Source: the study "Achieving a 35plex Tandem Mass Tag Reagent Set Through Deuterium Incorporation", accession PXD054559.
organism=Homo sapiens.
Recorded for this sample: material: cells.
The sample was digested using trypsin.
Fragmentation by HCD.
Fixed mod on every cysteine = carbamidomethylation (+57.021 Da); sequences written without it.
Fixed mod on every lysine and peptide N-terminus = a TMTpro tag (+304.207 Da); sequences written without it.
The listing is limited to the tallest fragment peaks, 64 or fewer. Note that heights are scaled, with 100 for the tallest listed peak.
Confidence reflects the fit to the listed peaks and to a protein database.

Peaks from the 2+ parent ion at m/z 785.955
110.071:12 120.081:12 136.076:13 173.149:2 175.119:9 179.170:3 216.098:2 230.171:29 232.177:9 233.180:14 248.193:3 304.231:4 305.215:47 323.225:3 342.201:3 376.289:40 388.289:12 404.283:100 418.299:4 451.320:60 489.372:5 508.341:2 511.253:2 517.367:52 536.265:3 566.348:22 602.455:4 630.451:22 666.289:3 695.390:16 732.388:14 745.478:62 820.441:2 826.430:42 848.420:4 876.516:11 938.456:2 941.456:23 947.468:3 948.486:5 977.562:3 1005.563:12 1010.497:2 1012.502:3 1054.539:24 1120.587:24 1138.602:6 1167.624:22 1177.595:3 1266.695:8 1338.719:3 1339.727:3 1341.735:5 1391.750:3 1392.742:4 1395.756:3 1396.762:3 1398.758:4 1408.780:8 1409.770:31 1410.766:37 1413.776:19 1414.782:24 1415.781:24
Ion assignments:
451.320,y1 +K
566.348,y2 +D
695.390,y3 +E
826.430,y4 +M
941.456,y5 +D
1054.539,y6 +L
1167.624,y7 +I
404.283,b1 +V
517.367,b2 +I
630.451,b3 +L
745.478,b4 +D
876.516,b5 +M
1005.563,b6 +E
1120.587,b7 +D
376.289,a1
489.372,a2
602.455,a3
977.562,a6
342.201,int. ILD
305.215,whole tag
Leading candidate: VILDMEDK
Chance of being right: 0.99
Modifications: only the fixed ones
Elemental formula: C57[13C]14H121N11[15N]4O21S
Theoretical neutral mass: 1569.8933 Da
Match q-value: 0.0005
Neutral mass: 1569.895 Da
Residues whose order the peaks leave open: none